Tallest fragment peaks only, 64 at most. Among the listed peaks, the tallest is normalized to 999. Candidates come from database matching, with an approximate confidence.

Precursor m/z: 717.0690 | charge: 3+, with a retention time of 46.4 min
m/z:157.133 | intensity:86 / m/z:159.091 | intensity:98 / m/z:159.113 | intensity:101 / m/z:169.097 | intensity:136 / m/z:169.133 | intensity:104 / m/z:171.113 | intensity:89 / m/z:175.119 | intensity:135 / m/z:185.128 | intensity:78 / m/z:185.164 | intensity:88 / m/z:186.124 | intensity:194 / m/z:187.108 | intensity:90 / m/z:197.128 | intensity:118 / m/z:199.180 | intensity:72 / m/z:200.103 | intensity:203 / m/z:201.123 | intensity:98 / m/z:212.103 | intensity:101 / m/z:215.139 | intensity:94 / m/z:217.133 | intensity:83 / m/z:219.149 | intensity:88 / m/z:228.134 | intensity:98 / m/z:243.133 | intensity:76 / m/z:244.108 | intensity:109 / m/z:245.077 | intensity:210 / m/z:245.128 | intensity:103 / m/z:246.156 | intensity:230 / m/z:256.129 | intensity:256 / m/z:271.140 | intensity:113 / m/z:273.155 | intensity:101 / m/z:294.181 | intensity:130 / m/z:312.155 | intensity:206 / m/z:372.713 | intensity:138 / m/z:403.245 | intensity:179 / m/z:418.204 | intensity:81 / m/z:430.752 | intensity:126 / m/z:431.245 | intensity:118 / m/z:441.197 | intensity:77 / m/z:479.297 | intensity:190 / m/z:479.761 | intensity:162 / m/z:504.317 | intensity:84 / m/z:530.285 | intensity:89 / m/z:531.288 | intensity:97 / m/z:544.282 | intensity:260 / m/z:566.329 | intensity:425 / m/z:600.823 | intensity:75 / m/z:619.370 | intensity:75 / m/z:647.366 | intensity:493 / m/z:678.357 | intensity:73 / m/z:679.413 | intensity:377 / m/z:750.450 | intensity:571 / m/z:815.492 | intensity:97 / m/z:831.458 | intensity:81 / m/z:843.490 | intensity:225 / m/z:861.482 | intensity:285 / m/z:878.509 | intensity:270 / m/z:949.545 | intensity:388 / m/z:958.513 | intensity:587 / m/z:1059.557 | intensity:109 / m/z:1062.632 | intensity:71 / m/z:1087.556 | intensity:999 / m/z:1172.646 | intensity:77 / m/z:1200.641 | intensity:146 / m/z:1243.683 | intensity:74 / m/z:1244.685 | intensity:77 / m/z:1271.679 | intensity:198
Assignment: VFRPFPVDELAQALSK[+57.0215]FK (0.80) / VFRPFPVDELAQALSKFK[+57.0215] (0.10)
Localization is not certain.
Ions assigned for the first candidate: 294.18 [y2] | 479.30 [y3] | 566.33 [y4] | 679.41 [y5] | 750.45 [y6] | 878.51 [y7] | 949.55 [y8] | 1062.63 [y9] | 403.25 [b3] | 647.37 [b5] | 372.71 [b6++] | 843.49 [b7] | 958.51 [b8] | 479.76 [b8++] | 1087.56 [b9] | 544.28 [b9++] | 1200.64 [b10] | 600.82 [b10++] | 1271.68 [b11] | 861.48 [y7-NH3] | 430.75 [y7-H2O++] | 431.25 [y7-NH3++] | 219.15 [a2] | 619.37 [a5] | 815.49 [a7] | 1059.56 [a9] | 1172.65 [a10] | 1243.68 [a11] | 157.13 [internal LA-CO] | 169.13 [internal PV-CO] | 185.13 [internal LA] | 197.13 [internal PV] | 200.10 [internal AQ] | 201.12 [internal LS] | 215.14 [internal EL-CO] | 217.13 [internal PF-CO] | 243.13 [internal EL] | 245.08 [internal DE] | 245.13 [internal PF] | 271.14 [internal AQA] | 273.16 [internal SK[+57.0215]] | 312.16 [internal PVD] | 441.20 [internal PVDE] | 1244.69 [a11 iso1]

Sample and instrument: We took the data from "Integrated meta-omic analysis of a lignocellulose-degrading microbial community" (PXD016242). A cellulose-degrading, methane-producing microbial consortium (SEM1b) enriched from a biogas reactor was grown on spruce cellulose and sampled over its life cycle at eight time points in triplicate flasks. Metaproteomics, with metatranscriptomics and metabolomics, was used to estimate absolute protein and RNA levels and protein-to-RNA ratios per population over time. Conditions of this sample: organism: SEM1b microbial consortium (Ruminiclostridium thermocellum, Coprothermobacter proteolyticus, Methanothermobacter thermautotrophicus and others); material: cells from culture; medium: spruce cellulose medium; time: 13 h. The protease here was trypsin. Spectra from Q Exactive, fragmentation method HCD.